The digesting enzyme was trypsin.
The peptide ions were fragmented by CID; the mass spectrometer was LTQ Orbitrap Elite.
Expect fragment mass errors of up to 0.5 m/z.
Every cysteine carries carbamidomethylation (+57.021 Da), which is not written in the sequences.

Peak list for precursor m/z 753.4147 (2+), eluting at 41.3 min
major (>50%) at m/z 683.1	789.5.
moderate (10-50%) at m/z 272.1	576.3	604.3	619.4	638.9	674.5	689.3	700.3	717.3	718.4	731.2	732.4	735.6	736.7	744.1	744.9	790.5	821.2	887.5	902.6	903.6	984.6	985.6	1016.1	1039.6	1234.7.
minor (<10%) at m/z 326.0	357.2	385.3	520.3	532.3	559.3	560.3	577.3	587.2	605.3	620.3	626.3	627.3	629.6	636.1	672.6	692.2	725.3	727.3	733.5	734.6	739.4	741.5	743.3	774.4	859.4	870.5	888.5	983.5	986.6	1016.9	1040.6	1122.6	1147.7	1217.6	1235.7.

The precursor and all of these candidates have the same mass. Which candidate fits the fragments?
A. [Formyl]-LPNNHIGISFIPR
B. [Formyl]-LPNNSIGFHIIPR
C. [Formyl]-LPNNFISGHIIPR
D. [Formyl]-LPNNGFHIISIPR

Answer: A

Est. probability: 0.90
Assignments:
mz,ion
789.5,y7
683.1,y12++
902.6,y8
604.3,b5
717.3,b6
619.4,y5
790.5,y7 iso1
272.1,y2
1234.7,b11
903.6,y8 iso1
887.5,b8
732.4,y6
576.3,a5
689.3,a6
700.3,b6-NH3
1039.6,y9
718.4,b6 iso1
620.3,y5 iso1
605.3,b5 iso1
520.3,y9++
774.4,b7
888.5,b8 iso1
1235.7,b11 iso1
532.3,y4
385.3,y3
870.5,b8-NH3
1217.6,b11-NH3
733.5,y6 iso1
1040.6,y9 iso1
859.4,a8
587.2,b5-NH3